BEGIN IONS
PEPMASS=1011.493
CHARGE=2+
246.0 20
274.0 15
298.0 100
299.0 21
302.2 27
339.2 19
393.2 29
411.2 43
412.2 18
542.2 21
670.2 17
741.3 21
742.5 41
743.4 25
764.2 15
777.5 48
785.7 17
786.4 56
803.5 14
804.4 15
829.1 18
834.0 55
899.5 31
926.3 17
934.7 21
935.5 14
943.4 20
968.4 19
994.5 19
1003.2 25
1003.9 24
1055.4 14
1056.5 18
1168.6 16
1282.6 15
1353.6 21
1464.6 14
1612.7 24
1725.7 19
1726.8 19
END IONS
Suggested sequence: HC(cam)IMQANAEYHQSILAK(+8)
ID confidence: 0.99
Formula: C80[13C]6H136N24[15N]2O26S2; Theoretical neutral mass: 2020.9702 Da; Matched intensity: 33%; Bond coverage: 10 of 16; Species: Homo sapiens; Precursor neutral mass: 2020.971 Da; Order not fixed by the main ion series: H1-C2, N7-A8, H11-Q12, S13-I14, L15-K17
Fragment assignments: b2 298.0, y3 339.2, b3-H2O 393.2, b3 411.2, b4 542.2, b5 670.2, b6 741.3, b12++ 742.5, y7 804.4, b8 926.3, b9 1055.4

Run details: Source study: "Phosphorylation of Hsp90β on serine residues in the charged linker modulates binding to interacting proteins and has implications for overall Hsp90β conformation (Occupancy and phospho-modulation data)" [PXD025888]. Sample from Homo sapiens. Data acquired on Orbitrap Fusion. Fragment m/z values are accurate only to about 0.5.